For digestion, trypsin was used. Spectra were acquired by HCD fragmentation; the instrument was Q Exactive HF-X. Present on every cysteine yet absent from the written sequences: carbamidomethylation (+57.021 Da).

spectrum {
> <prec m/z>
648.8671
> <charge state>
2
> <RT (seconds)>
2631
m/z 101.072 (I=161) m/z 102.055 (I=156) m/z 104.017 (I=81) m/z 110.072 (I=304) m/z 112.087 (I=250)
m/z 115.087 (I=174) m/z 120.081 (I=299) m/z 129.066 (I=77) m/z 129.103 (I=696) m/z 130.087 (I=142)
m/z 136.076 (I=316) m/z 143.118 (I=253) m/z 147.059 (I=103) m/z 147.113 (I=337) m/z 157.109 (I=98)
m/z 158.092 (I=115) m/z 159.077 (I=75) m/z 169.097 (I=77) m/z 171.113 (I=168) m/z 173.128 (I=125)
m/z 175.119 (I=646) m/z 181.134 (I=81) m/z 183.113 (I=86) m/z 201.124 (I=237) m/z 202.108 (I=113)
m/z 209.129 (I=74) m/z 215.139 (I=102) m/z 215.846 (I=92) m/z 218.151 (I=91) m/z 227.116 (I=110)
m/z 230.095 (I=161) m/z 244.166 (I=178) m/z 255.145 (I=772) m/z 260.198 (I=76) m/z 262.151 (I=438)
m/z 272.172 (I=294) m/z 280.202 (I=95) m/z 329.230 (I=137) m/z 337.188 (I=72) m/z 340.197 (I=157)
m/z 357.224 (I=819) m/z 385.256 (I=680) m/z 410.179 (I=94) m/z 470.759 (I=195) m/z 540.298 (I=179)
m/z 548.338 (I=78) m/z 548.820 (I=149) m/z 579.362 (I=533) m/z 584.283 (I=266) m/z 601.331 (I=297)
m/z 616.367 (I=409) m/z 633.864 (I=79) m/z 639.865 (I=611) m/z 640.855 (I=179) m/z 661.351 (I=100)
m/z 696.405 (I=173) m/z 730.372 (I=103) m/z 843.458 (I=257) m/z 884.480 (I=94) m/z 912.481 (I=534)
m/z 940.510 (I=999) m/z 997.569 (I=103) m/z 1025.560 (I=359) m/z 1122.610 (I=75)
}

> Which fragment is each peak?
175.119 = y1+ +R, 272.172 = y2+ +P, 385.256 = y3+ +L, 601.331 = y5+ +SE, 730.372 = y6+ +E, 843.458 = y7+ +L, 940.510 = y8+ +P, 470.759 = y8++, 201.124 = b2+ +LS, 357.224 = b3+ +R, 696.405 = b6+ +PLE, 912.481 = b8+ +SE, 1025.560 = b9+ +L, 1122.610 = b10+ +P, 157.109 = y1-H2O+, 158.092 = y1-NH3+, 255.145 = y2-NH3+, 540.298 = y9-NH3++, 183.113 = b2-H2O+, 340.197 = b3-NH3+, 173.128 = a2+, 329.230 = a3+, 884.480 = a8+, 997.569 = a9+, 639.865 = p-H2O++, 102.055 = imm(E), 112.087 = imm(R-NH3)

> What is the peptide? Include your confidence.
LSRPLESELPR
Posterior probability: 0.99
Also possible: none close

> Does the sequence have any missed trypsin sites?
Count: 0.

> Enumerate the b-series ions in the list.
b2, b3, b6, b8, b9 and b10.